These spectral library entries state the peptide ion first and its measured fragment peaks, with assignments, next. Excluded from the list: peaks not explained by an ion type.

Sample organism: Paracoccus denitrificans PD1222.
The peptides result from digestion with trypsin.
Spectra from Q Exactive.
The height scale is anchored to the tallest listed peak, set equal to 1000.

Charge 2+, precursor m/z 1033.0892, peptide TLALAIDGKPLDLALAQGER
1182.652 : 1000 "y11" / 286.176 : 460 "b3" / 1482.803 : 377 "y14" / 470.296 : 333 "b5"
1367.776 : 242 "y13" / 452.286 : 234 "b5-H2O" / 857.482 : 217 "y8" / 215.139 : 215 "b2"
1595.879 : 188 "y15" / 1666.914 : 146 "y16" / 399.263 : 143 "b4" / 175.120 : 122 "y1"
185.129 : 110 "LA internal" / 187.145 : 66 "a2" / 926.023 : 65 "y18 2+" / 583.384 : 65 "b6"
755.443 : 59 "b8" / 256.165 : 55 "ALA internal" / 369.251 : 54 "LALA internal" / 1024.086 : 50 "precursor-H2O 2+"
1310.748 : 49 "y12" / 381.250 : 49 "b4-H2O" / 268.166 : 48 "b3-H2O" / 157.134 : 47 "LA-CO internal"
833.968 : 46 "y16 2+" / 361.184 : 42 "y3" / 301.153 : 41 "DGK internal"
Assignment confidence: secure, 99%

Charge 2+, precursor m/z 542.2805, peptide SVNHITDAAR
110.072 : 1000 "H immonium" / 533.269 : 928 "y5" / 159.113 : 855 "a2" / 646.354 : 770 "y6"
317.193 : 625 "y3" / 175.119 : 423 "y1" / 392.209 : 387 "y7 2+" / 187.108 : 337 "b2"
449.230 : 307 "y8 2+" / 897.456 : 295 "y8" / 438.210 : 285 "b4" / 252.109 : 282 "NH internal"
410.216 : 272 "a4" / 783.412 : 271 "y7" / 87.056 : 166 "N immonium" / 440.717 : 151 "y8-NH3 2+"
365.196 : 128 "NHI internal" / 224.114 : 114 "NH-CO internal" / 169.098 : 102 "b2-H2O" / 767.375 : 97 "b7"
551.293 : 92 "b5" / 251.151 : 92 "HI internal"
Assignment confidence: secure, 99%

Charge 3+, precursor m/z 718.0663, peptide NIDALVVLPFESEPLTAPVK
725.458 : 1000 "y7" / 200.140 : 736 "a2" / 217.134 : 586 "PF-CO internal" / 1314.696 : 498 "y12"
343.236 : 484 "y3" / 626.354 : 425 "b6" / 245.130 : 360 "PF internal" / 399.226 : 322 "DALV internal"
941.541 : 315 "y9" / 374.173 : 311 "PFE internal" / 1070.579 : 298 "y10" / 228.135 : 264 "b2"
515.325 : 176 "y5" / 414.200 : 168 "b4" / 343.164 : 141 "b3" / 300.157 : 134 "IDA internal"
527.286 : 130 "b5" / 363.235 : 127 "y7 2+" / 1217.662 : 118 "y11" / 197.129 : 102 "PV internal"
183.151 : 98 "LP-CO internal" / 414.272 : 96 "y4" / 211.145 : 83 "LP internal"
Assignment confidence: secure, 99%

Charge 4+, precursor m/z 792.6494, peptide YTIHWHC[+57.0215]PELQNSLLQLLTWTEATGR
634.316 : 1000 "y6" / 921.437 : 953 "y8" / 820.392 : 813 "y7" / 404.227 : 438 "y4"
533.267 : 381 "y5" / 1034.530 : 374 "y9" / 824.867 : 308 "b13-H2O 2+" / 242.151 : 299 "LQ internal"
833.879 : 245 "b13 2+" / 946.960 : 139 "b15 2+" / 890.417 : 126 "b14 2+" / 1010.988 : 123 "b16 2+"
1147.603 : 117 "y10" / 998.436 : 115 "b7" / 232.139 : 113 "y2" / 1067.522 : 101 "b17 2+"
881.917 : 98 "b14-NH3 2+" / 790.355 : 85 "b12 2+" / 881.406 : 80 "b14-H2O 2+" / 227.103 : 80 "PE internal"
333.189 : 76 "y3" / 515.267 : 74 "b4"
Assignment confidence: secure, 99%

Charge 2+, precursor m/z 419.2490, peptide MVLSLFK
203.121 : 1000 "a2" / 86.097 : 719 "L/I immonium" / 104.053 : 654 "M immonium" / 607.383 : 294 "y5"
294.182 : 281 "y2" / 231.116 : 204 "b2" / 120.081 : 151 "F immonium" / 72.082 : 148 "V immonium"
129.103 : 145 "y1-H2O" / 147.113 : 142 "y1" / 494.298 : 119 "y4" / 706.453 : 119 "y6"
201.124 : 115 "LS internal" / 407.268 : 51 "y3" / 84.082 : 38 "K-NH3 immonium" / 130.087 : 36 "y1-NH3"
Assignment confidence: secure, 99%

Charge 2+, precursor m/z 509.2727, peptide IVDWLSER
86.097 : 1000 "L/I immonium" / 185.165 : 463 "a2" / 805.386 : 404 "y6" / 72.082 : 186 "V immonium"
690.357 : 171 "y5" / 213.160 : 115 "b2" / 175.119 : 115 "y1" / 504.278 : 80 "y4"
904.454 : 77 "y7" / 391.194 : 64 "y3" / 328.186 : 41 "b3" / 302.114 : 33 "DW internal"
159.092 : 32 "W immonium" / 274.119 : 26 "DW-CO internal" / 374.167 : 18 "y3-NH3" / 304.162 : 15 "y2"
Assignment confidence: secure, 99%